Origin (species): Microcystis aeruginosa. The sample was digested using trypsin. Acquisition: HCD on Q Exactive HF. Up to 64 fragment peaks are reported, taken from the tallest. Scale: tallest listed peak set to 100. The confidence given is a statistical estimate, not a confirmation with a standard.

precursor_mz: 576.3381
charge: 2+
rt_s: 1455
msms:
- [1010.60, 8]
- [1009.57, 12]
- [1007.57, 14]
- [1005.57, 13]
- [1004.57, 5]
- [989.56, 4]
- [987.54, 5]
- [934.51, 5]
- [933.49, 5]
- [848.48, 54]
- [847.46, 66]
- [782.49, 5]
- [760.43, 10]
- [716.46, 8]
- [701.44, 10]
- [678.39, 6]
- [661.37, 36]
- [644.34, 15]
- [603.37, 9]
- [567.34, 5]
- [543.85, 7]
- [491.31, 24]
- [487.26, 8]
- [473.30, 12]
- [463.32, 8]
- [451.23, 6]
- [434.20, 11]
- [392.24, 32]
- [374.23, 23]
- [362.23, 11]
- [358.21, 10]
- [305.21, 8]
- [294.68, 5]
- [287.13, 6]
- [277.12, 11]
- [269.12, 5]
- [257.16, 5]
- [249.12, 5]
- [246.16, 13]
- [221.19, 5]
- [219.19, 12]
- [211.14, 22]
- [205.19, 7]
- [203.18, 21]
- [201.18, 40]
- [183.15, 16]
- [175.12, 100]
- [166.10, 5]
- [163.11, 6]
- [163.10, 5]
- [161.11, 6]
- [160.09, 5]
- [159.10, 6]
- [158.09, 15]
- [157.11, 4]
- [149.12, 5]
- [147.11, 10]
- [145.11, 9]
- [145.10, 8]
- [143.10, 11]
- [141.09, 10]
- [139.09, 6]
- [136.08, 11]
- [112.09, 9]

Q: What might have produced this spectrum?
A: [+304.2054]-SVPLFER - 0.95

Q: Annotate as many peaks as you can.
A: 175.12 y1 | 661.37 y5 | 392.24 b1 | 491.31 b2 | 644.34 y5-NH3 | 158.09 y1-NH3 | 473.30 b2-H2O | 434.20 y3-NH3 | 760.43 y6 | 358.21 internal PLF | 701.44 b4 | 112.09 R-NH3 immonium | 487.26 internal PLFE | 463.32 a2 | 305.21 cleaved tag | 287.13 y2-NH3 | 451.23 y3 | 567.34 precursor-H2O++ | 157.11 y1-H2O

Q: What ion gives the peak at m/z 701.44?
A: The ion b4 gives the peak at m/z 701.44; it corresponds to the first 4 residues (SVPL), charge 1+.

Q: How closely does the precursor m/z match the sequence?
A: Calculated m/z 576.3399 implies an error of -3.2 ppm.

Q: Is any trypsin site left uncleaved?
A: No missed cleavages.

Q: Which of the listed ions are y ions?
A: y1, y3, y5 and y6.